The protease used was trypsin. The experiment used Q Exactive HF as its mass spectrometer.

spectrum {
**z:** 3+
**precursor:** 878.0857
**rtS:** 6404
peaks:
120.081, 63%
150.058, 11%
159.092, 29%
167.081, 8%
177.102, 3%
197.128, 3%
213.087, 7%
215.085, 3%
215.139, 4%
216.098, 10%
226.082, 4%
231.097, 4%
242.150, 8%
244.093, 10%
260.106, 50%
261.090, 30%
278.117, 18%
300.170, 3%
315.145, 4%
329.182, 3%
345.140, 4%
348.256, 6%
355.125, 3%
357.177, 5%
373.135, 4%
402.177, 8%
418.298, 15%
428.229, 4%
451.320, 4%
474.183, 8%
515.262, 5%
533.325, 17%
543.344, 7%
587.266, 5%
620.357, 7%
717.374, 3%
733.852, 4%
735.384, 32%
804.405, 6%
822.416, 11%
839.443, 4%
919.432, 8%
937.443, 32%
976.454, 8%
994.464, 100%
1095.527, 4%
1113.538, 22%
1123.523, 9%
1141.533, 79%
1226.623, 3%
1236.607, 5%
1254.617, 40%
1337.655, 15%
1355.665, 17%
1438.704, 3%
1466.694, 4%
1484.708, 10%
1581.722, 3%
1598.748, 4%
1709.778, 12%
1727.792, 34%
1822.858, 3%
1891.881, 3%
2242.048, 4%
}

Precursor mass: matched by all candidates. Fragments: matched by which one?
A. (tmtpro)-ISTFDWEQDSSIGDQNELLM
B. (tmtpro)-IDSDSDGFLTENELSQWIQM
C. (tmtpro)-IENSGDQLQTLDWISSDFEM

B, namely (tmtpro)-IDSDSDGFLTENELSQWIQM.

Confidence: near certain
Explained peaks: {"immonium F": 120.081, "y1": 150.058, "immonium W": 159.092, "internal LT-18": 197.128, "internal TE-18": 213.087, "internal LT": 215.139, "internal SQ": 216.098, "internal EN-18": 226.082, "internal TE": 231.097, "internal IQ": 242.150, "internal EN": 244.093, "y2-18": 260.106, "y2-17": 261.090, "y2": 278.117, "internal WI": 300.170, "internal QW": 315.145, "internal LSQ": 329.182, "internal TEN": 345.140, "internal ENE-18": 355.125, "internal NEL": 357.177, "internal ENE": 373.135, "internal SQW": 402.177, "b1": 418.298, "internal QWI": 428.229, "internal TENE": 474.183, "internal LSQW": 515.262, "b2": 533.325, "b3": 620.357, "b4-18": 717.374, "b4": 735.384, "b5-18": 804.405, "b5": 822.416, "b6-18": 919.432, "b6": 937.443, "b7-18": 976.454, "b7": 994.464, "a8": 1113.538, "b8-18": 1123.523, "b8": 1141.533, "a9": 1226.623, "b9-18": 1236.607, "b9": 1254.617, "b10-18": 1337.655, "b10": 1355.665, "b11-18": 1466.694, "b11": 1484.708, "b12-17": 1581.722, "b12": 1598.748, "b13-18": 1709.778, "b13": 1727.792, "b14-18": 1822.858, "b17": 2242.048}